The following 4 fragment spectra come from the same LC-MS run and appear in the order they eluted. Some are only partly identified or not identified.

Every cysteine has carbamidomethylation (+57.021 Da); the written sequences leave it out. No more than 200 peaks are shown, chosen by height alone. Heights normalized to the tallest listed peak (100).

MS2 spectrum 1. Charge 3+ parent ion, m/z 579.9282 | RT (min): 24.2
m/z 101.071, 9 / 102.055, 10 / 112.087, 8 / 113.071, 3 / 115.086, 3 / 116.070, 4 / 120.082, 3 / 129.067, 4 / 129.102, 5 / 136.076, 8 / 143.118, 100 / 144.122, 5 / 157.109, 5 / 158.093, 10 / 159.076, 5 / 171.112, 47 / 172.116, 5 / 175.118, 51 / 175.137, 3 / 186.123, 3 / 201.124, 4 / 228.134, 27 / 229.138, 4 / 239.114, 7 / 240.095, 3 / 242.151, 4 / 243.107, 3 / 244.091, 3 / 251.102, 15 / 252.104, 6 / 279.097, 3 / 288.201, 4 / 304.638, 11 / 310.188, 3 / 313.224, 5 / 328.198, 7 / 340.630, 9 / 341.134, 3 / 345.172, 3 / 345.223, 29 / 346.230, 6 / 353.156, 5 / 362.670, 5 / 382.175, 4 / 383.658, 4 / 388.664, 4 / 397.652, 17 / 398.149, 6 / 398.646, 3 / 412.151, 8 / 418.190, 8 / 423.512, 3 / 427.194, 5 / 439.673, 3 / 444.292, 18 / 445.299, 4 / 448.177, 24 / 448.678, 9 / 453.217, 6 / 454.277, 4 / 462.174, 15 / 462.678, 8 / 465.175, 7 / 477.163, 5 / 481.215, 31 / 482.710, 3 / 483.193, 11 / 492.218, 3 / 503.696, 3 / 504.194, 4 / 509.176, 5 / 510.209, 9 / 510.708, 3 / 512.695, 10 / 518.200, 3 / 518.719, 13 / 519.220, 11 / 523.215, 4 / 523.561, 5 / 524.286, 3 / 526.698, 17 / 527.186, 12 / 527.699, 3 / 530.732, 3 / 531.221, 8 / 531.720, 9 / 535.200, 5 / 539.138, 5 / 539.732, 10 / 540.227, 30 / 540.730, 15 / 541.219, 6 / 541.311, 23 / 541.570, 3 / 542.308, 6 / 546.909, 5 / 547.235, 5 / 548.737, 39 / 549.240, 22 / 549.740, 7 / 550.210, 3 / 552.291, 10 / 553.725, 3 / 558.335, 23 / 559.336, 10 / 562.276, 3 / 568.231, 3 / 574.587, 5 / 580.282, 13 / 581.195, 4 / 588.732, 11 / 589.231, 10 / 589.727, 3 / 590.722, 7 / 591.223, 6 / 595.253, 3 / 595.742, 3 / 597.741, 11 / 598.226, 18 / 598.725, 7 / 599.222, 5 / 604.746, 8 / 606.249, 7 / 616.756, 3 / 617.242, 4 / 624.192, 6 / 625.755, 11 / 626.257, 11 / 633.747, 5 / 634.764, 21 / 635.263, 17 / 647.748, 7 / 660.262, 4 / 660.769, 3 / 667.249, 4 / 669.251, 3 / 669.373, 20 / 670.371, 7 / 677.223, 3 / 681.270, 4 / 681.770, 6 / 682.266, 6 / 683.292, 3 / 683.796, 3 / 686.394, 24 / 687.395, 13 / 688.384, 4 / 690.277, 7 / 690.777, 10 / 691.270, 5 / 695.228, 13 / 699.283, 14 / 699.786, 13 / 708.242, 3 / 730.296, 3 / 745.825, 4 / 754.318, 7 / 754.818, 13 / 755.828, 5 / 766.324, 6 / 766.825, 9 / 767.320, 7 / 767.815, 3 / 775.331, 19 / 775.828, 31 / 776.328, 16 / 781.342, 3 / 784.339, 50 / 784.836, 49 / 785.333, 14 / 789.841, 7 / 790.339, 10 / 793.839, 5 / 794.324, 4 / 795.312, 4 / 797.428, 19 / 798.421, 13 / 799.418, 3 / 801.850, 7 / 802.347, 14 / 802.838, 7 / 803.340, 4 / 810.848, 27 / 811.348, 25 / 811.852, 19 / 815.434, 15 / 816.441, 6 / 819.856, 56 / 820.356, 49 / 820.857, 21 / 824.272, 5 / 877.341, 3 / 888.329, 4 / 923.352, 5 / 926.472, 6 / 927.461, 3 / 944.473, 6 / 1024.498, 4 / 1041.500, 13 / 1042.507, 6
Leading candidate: VAGLEGDNEEQNVGIR with a calcium ion in place of two protons (+37.947 Da); the site is not settled
Confidence in the match: fairly high
Observed mass: 1736.763 Da
Fragment annotation:
101.071	immonium Q
102.055	immonium E
112.087	immonium R-NH3
129.067	internal-AG
143.118	a2
144.122	a2 M+1
157.109	y1-H2O
158.093	y1-NH3
171.112	b2
172.116	b2 M+1
175.118	y1
228.134	b3
229.138	b3 M+1
242.151	internal-AGL
243.107	internal-QN
244.091	internal-NE
288.201	y2
328.198	y3-NH3
345.223	y3
346.230	y3 M+1
444.292	y4
445.299	y4 M+1
541.311	y5-NH3
546.909	y15^3
558.335	y5
559.336	y5 M+1
597.741	y10-NH3^2
606.249	y10^2
625.755	y11-H2O^2
626.257	y11-H2O^2 M+1
634.764	y11^2
635.263	y11^2 M+1
669.373	y6-NH3
670.371	y6-NH3 M+1
686.394	y6
687.395	y6 M+1
690.277	y12-H2O^2
690.777	y12-NH3^2
699.283	y12^2
699.786	y12^2 M+1
775.331	y14-H2O^2
775.828	y14-NH3^2
776.328	y14-NH3^2 M+1
784.339	y14^2
784.836	y14^2 M+1
785.333	y14^2 M+2
797.428	y7-H2O
810.848	y15-H2O^2
811.348	y15-H2O^2 M+1
811.852	y15-H2O^2 M+2
815.434	y7
816.441	y7 M+1
819.856	y15^2
820.356	y15^2 M+1
820.857	y15^2 M+2
923.352	b9
926.472	y8-H2O
927.461	y8-NH3
944.473	y8
1041.500	y9-NH3
1042.507	y9-NH3 M+1

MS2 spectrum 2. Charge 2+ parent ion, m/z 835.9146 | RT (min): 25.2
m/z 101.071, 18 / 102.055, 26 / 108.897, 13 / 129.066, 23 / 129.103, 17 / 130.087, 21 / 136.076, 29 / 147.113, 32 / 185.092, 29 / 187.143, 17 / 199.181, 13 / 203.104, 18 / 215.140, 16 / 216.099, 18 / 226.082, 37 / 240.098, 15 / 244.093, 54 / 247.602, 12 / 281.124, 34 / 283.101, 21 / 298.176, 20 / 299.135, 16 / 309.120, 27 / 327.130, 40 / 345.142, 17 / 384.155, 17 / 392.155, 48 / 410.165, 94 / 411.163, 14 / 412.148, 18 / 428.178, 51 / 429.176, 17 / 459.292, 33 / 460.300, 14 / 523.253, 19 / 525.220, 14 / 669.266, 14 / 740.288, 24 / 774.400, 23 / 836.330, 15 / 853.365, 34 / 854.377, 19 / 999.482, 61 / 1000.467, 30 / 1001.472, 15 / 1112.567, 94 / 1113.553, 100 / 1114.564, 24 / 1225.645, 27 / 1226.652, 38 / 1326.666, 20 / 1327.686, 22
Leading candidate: ENTTIID[-18.0106]GAGEEQAIK
Confidence in the match: fairly high
Observed mass: 1669.815 Da
Fragment annotation:
101.071	immonium Q
102.055	a1
129.066	internal-GA
129.103	y1-H2O
130.087	y1-NH3
147.113	y1
185.092	internal-TT-H2O
187.143	internal-TI-CO
203.104	internal-TT
215.140	internal-TI
216.099	a2
226.082	b2-H2O
244.093	b2
327.130	b3-H2O
345.142	b3
428.178	b4-H2O
459.292	y4
774.400	y7
999.482	y10
1112.567	y11
1225.645	y12
1226.652	y12 M+1

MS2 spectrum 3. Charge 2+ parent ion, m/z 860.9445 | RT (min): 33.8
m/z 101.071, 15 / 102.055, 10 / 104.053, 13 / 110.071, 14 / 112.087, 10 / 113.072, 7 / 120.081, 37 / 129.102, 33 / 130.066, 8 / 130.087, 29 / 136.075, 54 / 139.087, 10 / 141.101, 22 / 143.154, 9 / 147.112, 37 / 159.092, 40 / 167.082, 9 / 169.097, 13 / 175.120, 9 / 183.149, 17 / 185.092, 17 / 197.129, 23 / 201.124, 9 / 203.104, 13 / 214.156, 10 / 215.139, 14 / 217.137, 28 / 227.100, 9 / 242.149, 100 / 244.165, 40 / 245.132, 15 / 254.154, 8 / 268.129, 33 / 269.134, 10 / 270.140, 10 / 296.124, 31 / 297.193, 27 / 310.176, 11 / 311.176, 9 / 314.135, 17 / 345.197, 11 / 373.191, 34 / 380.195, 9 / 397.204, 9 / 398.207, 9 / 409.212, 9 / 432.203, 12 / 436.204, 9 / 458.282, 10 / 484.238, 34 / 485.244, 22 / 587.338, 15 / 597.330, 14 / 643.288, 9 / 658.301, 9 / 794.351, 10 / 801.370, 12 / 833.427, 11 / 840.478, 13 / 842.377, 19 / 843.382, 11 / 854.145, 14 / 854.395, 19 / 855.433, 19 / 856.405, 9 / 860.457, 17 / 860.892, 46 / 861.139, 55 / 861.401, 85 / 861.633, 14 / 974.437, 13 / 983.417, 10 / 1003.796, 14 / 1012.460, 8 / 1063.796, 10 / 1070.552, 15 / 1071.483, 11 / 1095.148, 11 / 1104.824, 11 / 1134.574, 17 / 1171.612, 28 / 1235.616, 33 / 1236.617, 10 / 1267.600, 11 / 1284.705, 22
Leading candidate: AGLMITTEAM[+15.9949]VTELPK
Confidence in the match: fairly high
Observed mass: 1719.874 Da
Fragment annotation:
101.071	a2
102.055	immonium E
104.053	immonium M
129.102	y1-H2O
130.087	y1-NH3
147.112	y1
214.156	a3
242.149	b3
244.165	y2
345.197	a4
373.191	b4
587.338	y5
840.478	y8-CH4SO
1070.552	b11-CH4SO
1171.612	y11-CH4SO
1235.616	b12
1236.617	b12 M+1
1284.705	y12-CH4SO

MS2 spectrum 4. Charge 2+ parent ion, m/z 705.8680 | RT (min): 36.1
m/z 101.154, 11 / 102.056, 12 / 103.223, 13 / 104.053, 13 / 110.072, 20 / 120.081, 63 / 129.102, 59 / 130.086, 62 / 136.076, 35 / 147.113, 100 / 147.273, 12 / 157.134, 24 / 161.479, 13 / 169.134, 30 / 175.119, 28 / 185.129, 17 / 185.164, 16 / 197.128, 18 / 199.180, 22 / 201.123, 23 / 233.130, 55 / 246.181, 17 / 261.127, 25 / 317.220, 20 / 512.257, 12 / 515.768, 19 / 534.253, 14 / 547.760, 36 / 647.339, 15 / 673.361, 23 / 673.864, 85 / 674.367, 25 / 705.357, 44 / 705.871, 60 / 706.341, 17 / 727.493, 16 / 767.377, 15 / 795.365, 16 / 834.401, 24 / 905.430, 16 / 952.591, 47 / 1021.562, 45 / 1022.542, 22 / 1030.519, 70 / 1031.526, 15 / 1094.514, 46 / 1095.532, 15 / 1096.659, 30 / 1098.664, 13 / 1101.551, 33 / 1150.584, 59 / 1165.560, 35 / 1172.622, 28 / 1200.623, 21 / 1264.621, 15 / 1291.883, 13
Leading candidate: M[+15.9949]LEGVNILADAVK plus a sodium ion in place of a proton (+21.982 Da), site not determined
Confidence in the match: very low
Observed mass: 1409.721 Da
Fragment annotation:
104.053	immonium M
129.102	y1-H2O
130.086	y1-NH3
147.113	y1
197.128	b2-CH4SO
233.130	a2
246.181	y2
261.127	b2
317.220	y3
673.864	parent-CH4SO^2
674.367	parent-CH4SO^2 M+1
705.871	parent^2
767.377	a7
795.365	b7
1030.519	b10-CH4SO
1031.526	b10-CH4SO M+1
1094.514	b10
1101.551	b11-CH4SO
1165.560	b11
1200.623	b12-CH4SO
1264.621	b12

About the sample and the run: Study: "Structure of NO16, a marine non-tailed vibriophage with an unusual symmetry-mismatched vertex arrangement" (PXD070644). Species listed for the study: Vibrio anguillarum and Elsinorevirus NO16. Sample conditions: material: SDS-PAGE gel band (60 kDa) of purified phage preparation; extract: in-gel trypsin digestion. The protein sample was treated with trypsin for digestion. Fragmentation by HCD; spectra measured on Orbitrap Exploris 240.